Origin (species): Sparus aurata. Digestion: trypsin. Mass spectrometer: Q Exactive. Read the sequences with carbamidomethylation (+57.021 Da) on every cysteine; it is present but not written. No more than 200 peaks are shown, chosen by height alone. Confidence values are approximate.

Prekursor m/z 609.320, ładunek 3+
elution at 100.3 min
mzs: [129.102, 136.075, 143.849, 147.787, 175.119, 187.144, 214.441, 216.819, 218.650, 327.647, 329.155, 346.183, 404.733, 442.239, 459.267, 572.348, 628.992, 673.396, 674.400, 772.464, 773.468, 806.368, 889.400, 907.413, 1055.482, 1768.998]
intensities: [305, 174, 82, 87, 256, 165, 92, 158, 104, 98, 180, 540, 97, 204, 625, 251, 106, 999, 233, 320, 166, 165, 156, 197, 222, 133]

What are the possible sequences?
KFGTDEQTFVTILGNR
Estimated confidence: 0.99

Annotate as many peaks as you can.
ion	m/z
y1	175.12
y3-NH3	329.16
y3	346.18
y4-NH3	442.24
y4	459.27
y5	572.35
y6	673.40
y6 iso1	674.40
y7	772.46
y7 iso1	773.47
b7	806.37
b8-H2O	889.40
b8	907.41

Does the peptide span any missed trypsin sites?
1 missed: after K1.

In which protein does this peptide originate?
Annexin (ANXA5, A0A671YT50), residues 188 to 203.

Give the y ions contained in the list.
y1, y3, y4, y5, y6 and y7.

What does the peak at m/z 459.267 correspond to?
m/z 459.267, ion y4, the last 4 residues (LGNR), charge 1+.